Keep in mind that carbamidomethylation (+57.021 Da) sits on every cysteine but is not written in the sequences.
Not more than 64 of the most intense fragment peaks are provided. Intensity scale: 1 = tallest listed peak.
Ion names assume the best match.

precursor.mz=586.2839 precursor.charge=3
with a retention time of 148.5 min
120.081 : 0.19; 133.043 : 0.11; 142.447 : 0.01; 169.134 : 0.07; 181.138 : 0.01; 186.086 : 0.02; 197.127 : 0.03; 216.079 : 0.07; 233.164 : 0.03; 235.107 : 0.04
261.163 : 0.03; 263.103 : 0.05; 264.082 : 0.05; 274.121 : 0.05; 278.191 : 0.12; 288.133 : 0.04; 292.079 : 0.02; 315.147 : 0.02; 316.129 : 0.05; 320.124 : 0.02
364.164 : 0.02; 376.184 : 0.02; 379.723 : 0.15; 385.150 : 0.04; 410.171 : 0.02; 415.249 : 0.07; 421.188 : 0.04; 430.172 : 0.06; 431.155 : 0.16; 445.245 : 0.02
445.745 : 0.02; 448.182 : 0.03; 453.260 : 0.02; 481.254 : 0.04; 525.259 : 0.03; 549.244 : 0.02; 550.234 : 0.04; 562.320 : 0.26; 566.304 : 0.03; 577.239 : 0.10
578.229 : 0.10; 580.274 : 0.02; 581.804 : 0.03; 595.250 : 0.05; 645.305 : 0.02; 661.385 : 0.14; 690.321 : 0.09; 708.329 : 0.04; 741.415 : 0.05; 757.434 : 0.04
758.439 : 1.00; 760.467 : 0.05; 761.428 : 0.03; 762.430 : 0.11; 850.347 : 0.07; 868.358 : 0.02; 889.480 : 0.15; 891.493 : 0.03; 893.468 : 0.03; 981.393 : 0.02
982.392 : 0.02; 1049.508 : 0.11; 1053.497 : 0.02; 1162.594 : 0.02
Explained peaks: y1 at 181.138; y2 at 278.191; y3 at 415.249; y4 at 562.320; y5 at 661.385; y6 at 758.439; y6++ at 379.723; y7 at 889.480; y7++ at 445.245; y8 at 1049.508; y8++ at 525.259; y9 at 1162.594; y9++ at 581.804; b2 at 186.086; b4 at 448.182; b5 at 595.250; b6 at 708.329; b7 at 868.358; y2-NH3 at 261.163; y6-NH3 at 741.415; b3-H2O at 315.147; b3-NH3 at 316.129; b4-H2O at 430.172; b4-NH3 at 431.155; b5-H2O at 577.239; b5-NH3 at 578.229; b6-H2O at 690.321; b7-H2O at 850.347; b8-H2O at 981.393; p-H2O+++ at 580.274; int PV-CO at 169.134; int PV at 197.127; int FD-CO at 235.107; int FD at 263.103; int CM-CO at 264.082; int LC at 274.121; int CM at 292.079; int GFD at 320.124; int DFL at 376.184; int FDF at 410.171; int FLC at 421.188; int PVFH at 481.254; immonium F at 120.081; immonium C(cam) at 133.043; y7++ isotope at 445.745; b8-H2O isotope at 982.392
Hits:
- QGFDFLCMPVFHPR[Label:13C(6)]: very high
Modifications: a heavy SILAC label on R14
Formula: C75[13C]6H115N21O19S2
Monoisotopic mass: 1755.8321 Da
Precursor error: -1.3 ppm
Protein: Protein arginine N-methyltransferase 5 (PRMT5, O14744)
Protein's organism: Homo sapiens

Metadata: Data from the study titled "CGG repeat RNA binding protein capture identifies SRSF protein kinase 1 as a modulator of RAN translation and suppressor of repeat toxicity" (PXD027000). Taxonomy: Homo sapiens. Recorded for this sample: strain: HEK293T; material: cells; extract: FLAG pull-down of PP7-tagged RNA. Digestion protease: trypsin. Peptides were fragmented with HCD and the spectra were recorded on Orbitrap Fusion.